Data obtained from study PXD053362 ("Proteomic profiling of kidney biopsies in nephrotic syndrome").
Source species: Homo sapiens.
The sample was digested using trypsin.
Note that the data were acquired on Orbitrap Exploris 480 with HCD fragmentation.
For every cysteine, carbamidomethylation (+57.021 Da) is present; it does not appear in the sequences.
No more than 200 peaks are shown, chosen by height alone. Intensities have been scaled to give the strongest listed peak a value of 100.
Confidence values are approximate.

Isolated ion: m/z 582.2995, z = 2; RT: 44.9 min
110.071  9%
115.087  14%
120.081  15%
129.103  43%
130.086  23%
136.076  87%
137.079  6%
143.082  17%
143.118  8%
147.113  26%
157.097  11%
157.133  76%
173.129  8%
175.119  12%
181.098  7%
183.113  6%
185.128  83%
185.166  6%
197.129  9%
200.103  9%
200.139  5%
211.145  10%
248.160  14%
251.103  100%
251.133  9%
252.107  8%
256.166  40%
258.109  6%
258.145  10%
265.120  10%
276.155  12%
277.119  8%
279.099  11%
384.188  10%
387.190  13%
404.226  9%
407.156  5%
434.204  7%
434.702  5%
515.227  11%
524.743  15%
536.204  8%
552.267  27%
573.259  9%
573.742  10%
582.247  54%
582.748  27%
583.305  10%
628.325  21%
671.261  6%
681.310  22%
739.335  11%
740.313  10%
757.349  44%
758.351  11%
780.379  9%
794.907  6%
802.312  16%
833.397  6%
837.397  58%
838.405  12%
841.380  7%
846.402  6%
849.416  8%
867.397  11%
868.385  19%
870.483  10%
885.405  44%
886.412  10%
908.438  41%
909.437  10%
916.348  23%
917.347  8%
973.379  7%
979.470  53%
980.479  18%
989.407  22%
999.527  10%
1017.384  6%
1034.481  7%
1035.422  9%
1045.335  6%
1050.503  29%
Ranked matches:
  LAAAGVEFEEK (prob. 99%)
Modifications: none; Formula: C52H82N12O18; Bonds covered: 9 of 10; Residues the ladder does not order: F8-E9
Fragment annotation: 147.113 [y1]; 276.155 [y2]; 552.267 [y4]; 681.310 [y5]; 780.379 [y6]; 837.397 [y7]; 908.438 [y8]; 979.470 [y9]; 1050.503 [y10]; 185.128 [b2]; 256.166 [b3]; 129.103 [y1-H2O]; 130.086 [y1-NH3]; 258.145 [y2-H2O]; 387.190 [y3-H2O]; 157.133 [a2]; 200.103 [AAG internal]; 120.081 [imm(F)]; 838.405 [y7 iso1]; 909.437 [y8 iso1]; 980.479 [y9 iso1]